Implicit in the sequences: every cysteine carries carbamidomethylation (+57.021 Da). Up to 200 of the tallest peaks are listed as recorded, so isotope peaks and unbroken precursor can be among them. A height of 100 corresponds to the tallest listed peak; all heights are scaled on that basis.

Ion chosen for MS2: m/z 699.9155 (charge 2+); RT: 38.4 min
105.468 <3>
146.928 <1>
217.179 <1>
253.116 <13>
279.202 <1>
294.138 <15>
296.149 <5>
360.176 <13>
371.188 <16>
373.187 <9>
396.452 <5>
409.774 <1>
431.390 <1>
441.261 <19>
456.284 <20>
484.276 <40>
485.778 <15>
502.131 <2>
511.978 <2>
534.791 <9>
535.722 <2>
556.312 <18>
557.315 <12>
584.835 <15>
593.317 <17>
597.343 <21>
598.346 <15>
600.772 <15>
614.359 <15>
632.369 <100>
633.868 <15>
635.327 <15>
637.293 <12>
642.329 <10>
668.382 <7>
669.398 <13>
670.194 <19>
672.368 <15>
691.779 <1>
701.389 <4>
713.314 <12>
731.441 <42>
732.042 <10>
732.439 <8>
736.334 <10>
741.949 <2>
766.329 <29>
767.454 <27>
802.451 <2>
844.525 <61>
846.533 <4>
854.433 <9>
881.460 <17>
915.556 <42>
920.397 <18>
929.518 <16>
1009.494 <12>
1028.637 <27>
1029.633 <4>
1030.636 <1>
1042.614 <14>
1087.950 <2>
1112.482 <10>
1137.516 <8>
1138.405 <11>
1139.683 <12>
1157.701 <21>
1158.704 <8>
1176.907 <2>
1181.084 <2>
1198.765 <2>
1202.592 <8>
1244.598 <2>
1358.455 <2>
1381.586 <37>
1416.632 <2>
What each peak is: 632.369 is y5, 844.525 is y7, 915.556 is y8, 731.441 is y6, 484.276 is b5, 1028.637 is y9, 767.454 is b8, 1157.701 is y10, 371.188 is b4, 1139.683 is y10-H2O, 1158.704 is y10 13C, 732.439 is y6 13C, 668.382 is b7, 1029.633 is y9 13C, 1030.636 is y9 13C2
Peptide call: AAVELAIVPQFLK (prob. 0.99)
Chemical formula: C67H111N15O17; Mass error: -8.4 ppm; Share of listed intensity explained: 41%; Backbone bonds with an ion: 6 of 12; Species: Periconia digitata; Observed mass: 1397.816 Da; Stretches of unproven order: A1-V3, P9-K13

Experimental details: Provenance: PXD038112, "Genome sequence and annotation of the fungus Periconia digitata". Taxon: Periconia digitata. The sample was digested using trypsin. These spectra were measured on timsTOF Pro.